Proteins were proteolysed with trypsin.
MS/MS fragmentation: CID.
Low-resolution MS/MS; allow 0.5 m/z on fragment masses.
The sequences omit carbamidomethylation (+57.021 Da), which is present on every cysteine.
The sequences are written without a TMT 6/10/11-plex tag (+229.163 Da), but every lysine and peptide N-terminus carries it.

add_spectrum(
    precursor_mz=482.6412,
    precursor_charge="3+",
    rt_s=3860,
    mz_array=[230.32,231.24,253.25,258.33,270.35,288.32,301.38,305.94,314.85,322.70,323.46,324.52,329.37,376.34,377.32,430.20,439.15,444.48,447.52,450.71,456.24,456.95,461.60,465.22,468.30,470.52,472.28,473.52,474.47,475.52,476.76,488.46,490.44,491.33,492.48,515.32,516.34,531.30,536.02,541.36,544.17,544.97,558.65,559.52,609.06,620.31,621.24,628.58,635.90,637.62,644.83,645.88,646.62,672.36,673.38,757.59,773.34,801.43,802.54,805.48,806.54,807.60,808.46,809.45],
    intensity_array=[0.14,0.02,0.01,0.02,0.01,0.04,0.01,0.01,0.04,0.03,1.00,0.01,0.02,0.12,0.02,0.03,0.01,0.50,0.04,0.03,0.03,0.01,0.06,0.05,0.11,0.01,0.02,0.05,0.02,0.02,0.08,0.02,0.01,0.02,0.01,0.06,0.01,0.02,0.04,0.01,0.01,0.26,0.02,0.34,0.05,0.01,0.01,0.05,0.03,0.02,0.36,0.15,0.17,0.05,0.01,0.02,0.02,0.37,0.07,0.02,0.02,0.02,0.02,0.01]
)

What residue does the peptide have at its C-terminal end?
K (lysine).

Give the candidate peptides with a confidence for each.
VTEIELRK
Conf.: 95%

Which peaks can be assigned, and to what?
323.46,y3(2+)
329.37,b1
376.34,y1
377.32,y1 M+1
430.20,b2
444.48,y5(2+)
476.76,p-H2O(3+)
531.30,a3
536.02,b7(2+)
559.52,y7(2+) or b3
628.58,y3-NH3
672.36,b4
673.38,b4 M+1
801.43,b5
802.54,b5 M+1

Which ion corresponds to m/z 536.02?
The ion observed at m/z 536.02 is b7(2+). It represents the first 7 residues (VTEIELR), charge 2+.

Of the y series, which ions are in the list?
y1, y3 and y5.

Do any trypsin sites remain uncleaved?
The chain stayed uncut after R7, which makes 1.

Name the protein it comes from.
Cleavage and polyadenylation specificity factor subunit 2 (Cpsf2, O35218), residues 376 to 383.